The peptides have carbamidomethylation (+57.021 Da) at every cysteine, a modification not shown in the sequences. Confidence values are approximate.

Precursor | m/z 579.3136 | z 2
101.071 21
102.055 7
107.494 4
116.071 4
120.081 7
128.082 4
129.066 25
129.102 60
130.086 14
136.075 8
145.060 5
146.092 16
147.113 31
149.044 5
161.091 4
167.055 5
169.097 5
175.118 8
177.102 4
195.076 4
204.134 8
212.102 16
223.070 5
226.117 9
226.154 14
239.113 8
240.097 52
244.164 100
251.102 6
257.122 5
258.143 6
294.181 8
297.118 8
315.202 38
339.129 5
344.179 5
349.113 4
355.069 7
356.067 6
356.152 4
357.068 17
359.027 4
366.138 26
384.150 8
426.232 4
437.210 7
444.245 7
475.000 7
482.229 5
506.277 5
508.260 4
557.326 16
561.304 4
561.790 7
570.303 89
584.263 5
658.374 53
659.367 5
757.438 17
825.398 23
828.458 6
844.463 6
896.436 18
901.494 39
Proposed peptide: QQGSVTLEAPK 0.99
Mods: none
Molecular formula: C49H84N14O18
Calculated mass: 1156.6088 Da
Share of listed intensity explained: 71%
Protein's organism: Dictyostelium discoideum
Observed mass: 1156.613 Da
Residues the ladder does not order: none
Assignments:
101.071 21 a1
102.055 7 E immonium
107.494 4 ?
116.071 4 ?
120.081 7 ?
128.082 4 ?
129.066 25 ?
129.102 60 y1-H2O
130.086 14 y1-NH3
136.075 8 ?
145.060 5 int(GS)
146.092 16 ?
147.113 31 y1
149.044 5 ?
161.091 4 ?
167.055 5 ?
169.097 5 int(AP)
175.118 8 ?
177.102 4 ?
195.076 4 ?
204.134 8 ?
212.102 16 ?
223.070 5 ?
226.117 9 ?
226.154 14 y2-H2O
239.113 8 b2-H2O
240.097 52 b2-NH3
244.164 100 y2
251.102 6 ?
257.122 5 b2
258.143 6 ?
294.181 8 ?
297.118 8 b3-NH3
315.202 38 y3
339.129 5 ?
344.179 5 int(TLE)
349.113 4 ?
355.069 7 ?
356.067 6 ?
356.152 4 ?
357.068 17 ?
359.027 4 ?
366.138 26 ?
384.150 8 b4-NH3
426.232 4 y4-H2O
437.210 7 ?
444.245 7 y4
475.000 7 ?
482.229 5 b5-H2O
506.277 5 y10-H2O++
508.260 4 ?
557.326 16 y5
561.304 4 ?
561.790 7 ?
570.303 89 prec-H2O++
584.263 5 b6-NH3
658.374 53 y6
659.367 5 ?
757.438 17 y7
825.398 23 b8-H2O
828.458 6 ?
844.463 6 y8
896.436 18 b9-H2O
901.494 39 y9

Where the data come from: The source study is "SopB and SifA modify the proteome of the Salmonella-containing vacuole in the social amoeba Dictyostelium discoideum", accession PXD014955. The study covers Dictyostelium discoideum and Salmonella enterica subsp. enterica serovar Typhimurium str. 14028S. The study asks how the Salmonella Typhimurium effectors SopB and SifA remodel the Salmonella-containing vacuole in the amoeba Dictyostelium discoideum. Fractions enriched in the vacuoles were isolated from amoebae infected with wild-type, sopB or sifA bacteria and analysed by gel-fractionated shotgun proteomics. Recorded for this sample: fraction: gel slice 7. enzyme=trypsin. Fragment spectra were generated by HCD and measured on Q Exactive.